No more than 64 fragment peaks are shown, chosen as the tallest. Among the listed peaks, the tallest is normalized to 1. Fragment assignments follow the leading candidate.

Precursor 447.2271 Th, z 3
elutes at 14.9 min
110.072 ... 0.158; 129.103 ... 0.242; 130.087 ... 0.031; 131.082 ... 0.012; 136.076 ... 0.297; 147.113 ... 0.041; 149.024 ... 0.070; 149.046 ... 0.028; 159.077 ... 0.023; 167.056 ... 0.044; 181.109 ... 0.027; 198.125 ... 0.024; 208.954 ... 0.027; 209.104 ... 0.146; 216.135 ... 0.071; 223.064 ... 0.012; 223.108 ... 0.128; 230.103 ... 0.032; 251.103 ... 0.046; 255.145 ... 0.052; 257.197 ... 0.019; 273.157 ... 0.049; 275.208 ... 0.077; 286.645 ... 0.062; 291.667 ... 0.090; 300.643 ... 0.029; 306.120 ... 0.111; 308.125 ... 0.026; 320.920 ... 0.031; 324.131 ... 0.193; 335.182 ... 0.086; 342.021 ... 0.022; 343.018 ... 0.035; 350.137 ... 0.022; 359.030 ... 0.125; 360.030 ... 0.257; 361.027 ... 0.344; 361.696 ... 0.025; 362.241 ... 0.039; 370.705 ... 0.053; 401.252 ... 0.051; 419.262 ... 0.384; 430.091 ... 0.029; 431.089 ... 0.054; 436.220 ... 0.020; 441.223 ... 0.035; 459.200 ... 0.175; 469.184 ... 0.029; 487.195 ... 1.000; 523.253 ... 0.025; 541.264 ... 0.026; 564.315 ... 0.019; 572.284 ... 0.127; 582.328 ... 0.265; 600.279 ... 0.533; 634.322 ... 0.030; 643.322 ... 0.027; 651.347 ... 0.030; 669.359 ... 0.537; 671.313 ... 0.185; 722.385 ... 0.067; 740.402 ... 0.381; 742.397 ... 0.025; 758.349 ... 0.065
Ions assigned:
147.113	y1 +K
275.208	y2 +K
362.241	y3 +S
419.262	y4 +G
582.328	y5 +Y
291.667	y5++
669.359	y6 +S
335.182	y6++
740.402	y7 +A
370.705	y7++
209.104	b2 +HA
324.131	b3 +D
487.195	b4 +Y
600.279	b5 +I
300.643	b5++
671.313	b6 +A
758.349	b7 +S
129.103	y1-H2O
130.087	y1-NH3
257.197	y2-H2O
401.252	y4-H2O
564.315	y5-H2O
651.347	y6-H2O
722.385	y7-H2O
361.696	y7-H2O++
306.120	b3-H2O
469.184	b4-H2O
181.109	a2
459.200	a4
572.284	a5
643.322	a6
441.223	parent-H2O+++
131.082	int. AS-CO
159.077	int. AS
198.125	int. SK-H2O
216.135	int. SK
223.108	int. SY-CO
251.103	int. SY
255.145	int. GSK-H2O
273.157	int. GSK
308.125	int. SYG
350.137	int. ADY
436.220	int. YGSK
110.072	imm(H)
136.076	imm(Y)
Likeliest peptide: HADYIASYGSKK
Posterior probability: 99%
Alternative assignments: none close
Modified residues: none; Formula: C60H90N16O19; Calculated monoisotopic mass: 1338.6568 Da; Backbone bonds with an ion: 10 of 11; From protein: Geranylgeranyl transferase type-2 subunit beta (RABGGTB, P53611); Protein positions: 23-34; Organism: Homo sapiens; Measured neutral mass: 1338.659 Da

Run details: Sampled organism(s): Homo sapiens. The peptides result from digestion with trypsin. Fragmentation mode: HCD.